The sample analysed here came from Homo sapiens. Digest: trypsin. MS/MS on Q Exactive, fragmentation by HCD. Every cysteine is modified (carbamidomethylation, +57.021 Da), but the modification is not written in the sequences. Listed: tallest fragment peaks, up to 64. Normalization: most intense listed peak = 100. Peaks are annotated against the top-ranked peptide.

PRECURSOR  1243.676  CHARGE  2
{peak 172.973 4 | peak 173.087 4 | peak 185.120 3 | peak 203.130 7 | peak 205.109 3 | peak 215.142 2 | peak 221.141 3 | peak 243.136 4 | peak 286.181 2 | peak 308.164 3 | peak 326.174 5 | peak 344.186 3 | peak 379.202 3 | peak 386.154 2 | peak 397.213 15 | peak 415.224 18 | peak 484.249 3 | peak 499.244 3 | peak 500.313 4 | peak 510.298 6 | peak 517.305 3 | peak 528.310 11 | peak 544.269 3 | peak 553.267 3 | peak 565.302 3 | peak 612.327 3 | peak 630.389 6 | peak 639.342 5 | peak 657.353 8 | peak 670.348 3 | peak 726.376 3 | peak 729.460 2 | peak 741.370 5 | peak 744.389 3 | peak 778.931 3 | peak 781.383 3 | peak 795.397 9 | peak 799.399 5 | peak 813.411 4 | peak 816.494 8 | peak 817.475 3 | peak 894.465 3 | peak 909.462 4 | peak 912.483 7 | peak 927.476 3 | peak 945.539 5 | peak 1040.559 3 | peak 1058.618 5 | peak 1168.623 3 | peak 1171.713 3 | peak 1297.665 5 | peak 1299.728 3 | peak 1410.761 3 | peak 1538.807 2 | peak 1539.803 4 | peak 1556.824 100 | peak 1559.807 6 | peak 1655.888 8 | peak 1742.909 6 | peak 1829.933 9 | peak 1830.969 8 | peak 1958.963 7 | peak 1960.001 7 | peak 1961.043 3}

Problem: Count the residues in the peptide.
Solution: 22 amino acid residues.

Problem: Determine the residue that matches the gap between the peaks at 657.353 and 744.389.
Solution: Difference 87.036, in line with serine (S) (residue mass 87.032).

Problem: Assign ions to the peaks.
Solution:
- 215.142: a2+
- 243.136: b2+
- 286.181: int. ITA
- 326.174: b3-H2O+
- 344.186: b3+
- 386.154: int. PCQ
- 397.213: b4-H2O+
- 415.224: b4+
- 500.313: a5+
- 510.298: b5-H2O+
- 517.305: y4+
- 528.310: b5+
- 612.327: int. PCQLL
- 630.389: y5+
- 639.342: b6-H2O+
- 657.353: b6+
- 726.376: b7-H2O+
- 729.460: y6+
- 741.370: int. PCQLLE
- 744.389: b7+
- 778.931: y13++
- 813.411: b8-H2O+
- 816.494: y7+
- 912.483: b9-H2O+
- 945.539: y8+
- 1058.618: y9+
- 1171.713: y10+

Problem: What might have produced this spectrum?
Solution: EITAIESSVPCQLLESVLQELK
Reliability: very strong, 99%
Other possibilities: n/a

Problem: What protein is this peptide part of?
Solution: Nuclear pore complex protein Nup155 (NUP155, O75694), residues 694 to 715.

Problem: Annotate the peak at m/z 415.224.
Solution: The signal at m/z 415.224 is annotated b4+: the first 4 residues (EITA), charge 1+.